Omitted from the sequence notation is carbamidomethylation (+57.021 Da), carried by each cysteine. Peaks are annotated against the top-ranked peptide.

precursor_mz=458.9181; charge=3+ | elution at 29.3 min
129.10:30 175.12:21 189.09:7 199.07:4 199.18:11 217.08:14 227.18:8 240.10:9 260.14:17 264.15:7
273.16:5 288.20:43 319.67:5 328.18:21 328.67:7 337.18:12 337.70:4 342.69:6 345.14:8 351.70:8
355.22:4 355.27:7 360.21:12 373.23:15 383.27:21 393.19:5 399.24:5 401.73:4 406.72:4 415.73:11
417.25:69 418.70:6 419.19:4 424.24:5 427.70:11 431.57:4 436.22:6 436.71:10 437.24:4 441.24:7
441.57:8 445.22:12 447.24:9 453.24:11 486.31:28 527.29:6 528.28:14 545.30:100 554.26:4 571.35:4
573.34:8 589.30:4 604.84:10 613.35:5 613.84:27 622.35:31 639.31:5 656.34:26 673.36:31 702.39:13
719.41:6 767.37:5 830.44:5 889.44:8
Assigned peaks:
y1+ +R	175.12
y2+ +L	288.20
y3+ +E	417.25
y4+ +Q	545.30
y4++	273.16
y5+ +Q	673.36
y5++	337.18
y7+ +SE	889.44
y7++	445.22
y10++ +KLL	622.35
b2+ +MK	260.14
b3+ +L	373.23
b4+ +L	486.31
b5+ +S	573.34
b6+ +E	702.39
b6++	351.70
b7+ +Q	830.44
b7++	415.73
y3-H2O+	399.24
y4-H2O+	527.29
y4-NH3+	528.28
y4-H2O++	264.15
y5-NH3+	656.34
y5-H2O++	328.18
y5-NH3++	328.67
y6-NH3++	393.19
y7-H2O++	436.22
y7-NH3++	436.71
y10-H2O++	613.35
y10-NH3++	613.84
b3-H2O+	355.22
b6-H2O++	342.69
b7-H2O++	406.72
prec-NH3+++	453.24
internal-SE-CO	189.09
internal-SE-H2O	199.07
internal-LL-CO	199.18
internal-SE	217.08
internal-LL	227.18
internal-SEQ	345.14
internal-KLL	355.27
Best candidate: MKLLSEQQELR
Confidence: high, 99%
Modifications: none | Precursor error: -0.9 ppm | Intensity explained: 79% | Order taken from the database: none

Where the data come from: Experimental condition: run type: standard. MS2 fragmentation method: HCD. The sample consists of synthetic peptides.